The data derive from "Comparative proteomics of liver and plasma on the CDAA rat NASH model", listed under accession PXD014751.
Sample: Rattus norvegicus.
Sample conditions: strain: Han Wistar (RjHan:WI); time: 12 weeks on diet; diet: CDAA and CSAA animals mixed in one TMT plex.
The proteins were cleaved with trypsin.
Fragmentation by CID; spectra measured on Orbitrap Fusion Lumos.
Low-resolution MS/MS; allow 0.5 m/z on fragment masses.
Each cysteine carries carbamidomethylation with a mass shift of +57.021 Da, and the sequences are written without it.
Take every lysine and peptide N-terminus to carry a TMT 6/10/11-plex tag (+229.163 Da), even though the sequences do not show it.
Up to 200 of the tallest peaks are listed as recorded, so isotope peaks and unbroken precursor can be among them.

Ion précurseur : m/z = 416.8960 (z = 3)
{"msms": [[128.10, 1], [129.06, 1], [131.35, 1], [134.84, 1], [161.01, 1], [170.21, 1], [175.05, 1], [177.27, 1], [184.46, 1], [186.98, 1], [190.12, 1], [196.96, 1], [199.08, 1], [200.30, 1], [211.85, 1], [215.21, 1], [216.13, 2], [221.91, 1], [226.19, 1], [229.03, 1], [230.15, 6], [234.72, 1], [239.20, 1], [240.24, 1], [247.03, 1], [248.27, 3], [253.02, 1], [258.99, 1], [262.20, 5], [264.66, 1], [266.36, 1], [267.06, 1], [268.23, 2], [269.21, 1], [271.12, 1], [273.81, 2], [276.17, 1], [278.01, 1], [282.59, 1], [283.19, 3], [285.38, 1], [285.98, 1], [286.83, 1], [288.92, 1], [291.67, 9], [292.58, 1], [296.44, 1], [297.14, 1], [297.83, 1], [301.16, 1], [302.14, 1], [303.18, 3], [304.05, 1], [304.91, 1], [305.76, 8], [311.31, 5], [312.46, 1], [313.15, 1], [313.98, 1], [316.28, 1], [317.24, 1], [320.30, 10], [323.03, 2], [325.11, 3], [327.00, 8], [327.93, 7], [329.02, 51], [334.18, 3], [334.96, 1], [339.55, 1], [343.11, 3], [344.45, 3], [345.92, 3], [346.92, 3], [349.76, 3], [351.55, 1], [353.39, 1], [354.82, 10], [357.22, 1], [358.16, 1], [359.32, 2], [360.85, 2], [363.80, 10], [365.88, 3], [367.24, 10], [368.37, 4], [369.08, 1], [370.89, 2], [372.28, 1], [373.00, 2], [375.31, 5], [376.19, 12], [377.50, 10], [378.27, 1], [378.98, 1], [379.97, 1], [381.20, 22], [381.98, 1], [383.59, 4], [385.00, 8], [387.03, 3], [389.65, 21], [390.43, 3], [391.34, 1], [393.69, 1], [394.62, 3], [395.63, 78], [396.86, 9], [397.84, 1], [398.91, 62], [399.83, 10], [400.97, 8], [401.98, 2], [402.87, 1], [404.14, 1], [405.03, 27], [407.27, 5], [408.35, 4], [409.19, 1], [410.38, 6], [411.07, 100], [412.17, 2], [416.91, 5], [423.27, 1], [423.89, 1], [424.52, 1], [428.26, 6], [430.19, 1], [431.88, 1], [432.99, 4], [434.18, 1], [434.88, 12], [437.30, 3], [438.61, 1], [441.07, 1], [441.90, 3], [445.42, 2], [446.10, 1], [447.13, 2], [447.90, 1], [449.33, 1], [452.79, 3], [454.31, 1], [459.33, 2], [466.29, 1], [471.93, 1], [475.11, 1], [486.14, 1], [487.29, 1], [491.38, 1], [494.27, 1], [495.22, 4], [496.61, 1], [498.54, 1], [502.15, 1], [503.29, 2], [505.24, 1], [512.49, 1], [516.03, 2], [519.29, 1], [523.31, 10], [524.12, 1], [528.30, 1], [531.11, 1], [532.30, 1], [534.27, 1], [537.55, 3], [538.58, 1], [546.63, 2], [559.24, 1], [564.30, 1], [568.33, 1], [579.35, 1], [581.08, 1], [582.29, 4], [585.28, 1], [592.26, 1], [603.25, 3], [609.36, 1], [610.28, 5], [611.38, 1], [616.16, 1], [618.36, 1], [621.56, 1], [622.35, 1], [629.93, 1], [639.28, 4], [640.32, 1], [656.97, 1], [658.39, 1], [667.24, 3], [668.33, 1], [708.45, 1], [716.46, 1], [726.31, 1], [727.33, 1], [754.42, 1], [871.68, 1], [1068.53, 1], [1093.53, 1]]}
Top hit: HQSGSM(ox)K 99%
Modifications: oxidation on M6 | Chemical formula: C46[13C]8H91N13[15N]2O16S | Calculated monoisotopic mass: 1247.6698 Da | Bonds covered: 6 of 6 | From protein: Pleckstrin homology domain containing A6 (Plekha6, A0A8I6AI30) | Location: 954-960 | Order not fixed by the main ion series: none
Peak annotations: y1 376.19, y2 523.31, y3 610.28, y3++ 305.76, y4 667.24, y4++ 334.18, y5++ 377.50, y6++ 441.90, b1 367.24, b2 495.22, b2++ 248.27, b3 582.29, b3++ 291.67, b4 639.28, b4++ 320.30, b5++ 363.80, b6++ 437.30, y1-NH3 359.32, b5-H2O++ 354.82, precursor-H2O+++ 411.07, y2 M+1 524.12, y3 M+1 611.38, b4 M+1 640.32, y4 M+1 668.33